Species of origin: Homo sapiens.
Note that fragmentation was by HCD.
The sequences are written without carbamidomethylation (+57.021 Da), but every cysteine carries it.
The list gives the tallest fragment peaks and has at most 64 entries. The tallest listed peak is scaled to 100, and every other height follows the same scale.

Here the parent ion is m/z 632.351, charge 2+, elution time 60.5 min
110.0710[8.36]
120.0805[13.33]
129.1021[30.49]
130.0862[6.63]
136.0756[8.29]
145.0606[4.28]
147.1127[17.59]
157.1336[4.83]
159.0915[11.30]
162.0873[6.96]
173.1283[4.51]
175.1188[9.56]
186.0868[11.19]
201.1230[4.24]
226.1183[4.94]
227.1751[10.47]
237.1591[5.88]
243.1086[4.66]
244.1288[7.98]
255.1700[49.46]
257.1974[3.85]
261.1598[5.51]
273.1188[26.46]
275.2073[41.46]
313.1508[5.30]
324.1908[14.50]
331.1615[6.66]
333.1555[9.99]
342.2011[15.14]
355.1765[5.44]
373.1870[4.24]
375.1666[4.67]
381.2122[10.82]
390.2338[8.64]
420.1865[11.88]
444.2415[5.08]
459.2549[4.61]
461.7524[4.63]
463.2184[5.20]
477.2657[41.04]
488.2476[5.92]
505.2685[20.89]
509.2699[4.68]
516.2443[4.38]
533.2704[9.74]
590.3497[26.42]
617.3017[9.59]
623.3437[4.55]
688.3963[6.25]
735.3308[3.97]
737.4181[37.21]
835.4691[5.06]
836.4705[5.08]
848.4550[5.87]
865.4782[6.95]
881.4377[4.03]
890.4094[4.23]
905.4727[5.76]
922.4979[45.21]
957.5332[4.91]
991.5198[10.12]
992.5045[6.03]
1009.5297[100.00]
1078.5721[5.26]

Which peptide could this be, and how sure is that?
[+42.0106]-VISGQFLSDKK
Probability correct: 0.99

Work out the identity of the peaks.
120.08 [imm F]; 129.10 [y1-H2O]; 130.09 [y1-NH3]; 145.06 [SG internal]; 147.11 [y1]; 173.13 [IS-CO internal]; 186.09 [GQ internal]; 201.12 [IS internal]; 227.18 [a2]; 237.16 [b2-H2O]; 244.13 [DK internal]; 255.17 [b2]; 257.20 [y2-H2O]; 261.16 [FL internal]; 273.12 [SGQ internal]; 275.21 [y2]; 313.15 [SDK-H2O internal]; 324.19 [b3-H2O]; 331.16 [SDK internal]; 333.16 [GQF internal]; 342.20 [b3]; 381.21 [b4-H2O]; 390.23 [y3]; 420.19 [SGQF internal]; 444.24 [LSDK internal]; 459.25 [y4-H2O]; 461.75 [y8(2+)]; 463.22 [FLSD internal]; 477.27 [y4]; 505.27 [y9(2+)]; 509.27 [b5-H2O]; 590.35 [y5]; 623.34 [p-H2O(2+)]; 737.42 [y6]; 848.46 [y7-NH3]; 865.48 [y7]; 905.47 [y8-NH3]; 922.50 [y8]; 991.52 [y9-H2O]; 992.50 [y9-NH3]; 1009.53 [y9]

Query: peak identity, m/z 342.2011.
mz=342.2011; ion=b3; description=the first 3 residues (VIS), charge 1+

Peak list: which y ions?
y1, y2, y3, y4, y5, y6, y7, y8 and y9.